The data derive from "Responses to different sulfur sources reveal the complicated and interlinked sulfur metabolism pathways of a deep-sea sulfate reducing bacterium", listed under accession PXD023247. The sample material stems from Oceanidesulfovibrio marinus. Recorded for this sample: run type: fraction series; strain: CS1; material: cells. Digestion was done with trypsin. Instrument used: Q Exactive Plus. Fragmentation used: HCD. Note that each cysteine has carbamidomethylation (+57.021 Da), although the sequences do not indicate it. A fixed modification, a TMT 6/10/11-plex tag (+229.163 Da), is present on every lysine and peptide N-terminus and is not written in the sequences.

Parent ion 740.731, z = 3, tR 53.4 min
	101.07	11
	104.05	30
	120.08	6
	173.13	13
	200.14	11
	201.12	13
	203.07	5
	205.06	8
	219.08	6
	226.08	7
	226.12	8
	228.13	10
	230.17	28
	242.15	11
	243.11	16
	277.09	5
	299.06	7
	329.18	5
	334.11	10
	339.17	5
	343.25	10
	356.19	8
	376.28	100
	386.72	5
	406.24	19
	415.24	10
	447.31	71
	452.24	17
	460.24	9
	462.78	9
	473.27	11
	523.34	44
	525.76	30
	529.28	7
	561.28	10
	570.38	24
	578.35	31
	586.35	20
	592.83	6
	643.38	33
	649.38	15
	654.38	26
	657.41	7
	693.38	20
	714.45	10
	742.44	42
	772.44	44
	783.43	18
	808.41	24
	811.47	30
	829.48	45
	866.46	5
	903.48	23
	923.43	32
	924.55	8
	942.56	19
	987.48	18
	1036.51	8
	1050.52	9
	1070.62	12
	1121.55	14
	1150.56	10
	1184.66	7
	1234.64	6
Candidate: GWLGVSIQNLDDDMAK (almost certain)
Mods: only the fixed ones
Chemical formula: C92[13C]8H160N22[15N]2O30S
Theoretical neutral mass: 2219.1662 Da
Intensity explained: 60%
Bonds covered: 14 of 15
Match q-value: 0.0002
Observed mass: 2219.171 Da
Order not fixed by the main ion series: G1-W2
Peak assignments:
376.28,y1+
447.31,y2+
829.48,b6+
742.44,b5+
643.38,b4+
923.43,y6+
578.35,y3+
104.05,Imm-M
811.47,b6-H2O+
230.17,tag ion
808.41,y5+
586.35,b3+
693.38,y4+
942.56,b7+
243.11,internal-QN
173.13,internal-SI-CO
201.12,internal-SI
1070.62,b8+
200.14,internal-NL-CO
242.15,internal-IQ
473.27,b2+
101.07,Imm-Q
1150.56,y8+
714.45,a5+
228.13,internal-NL
1036.51,y7+
924.55,b7-H2O+
356.19,internal-IQN
1184.66,b9+
329.18,internal-SIQ
Probable second peptide in the scan: IAGVSDMM(+15.99)ALGM(+15.99)EMFK, charge 3, m/z 741.05; its peaks: y2+ 523.34, b4+ 570.38, y3+ 654.38, b5+ 657.41, b6+ 772.44, y4+ 783.43, b7+ 903.48, y6+ 987.48, b8+ 1050.52, b9+ 1121.55, b10+ 1234.64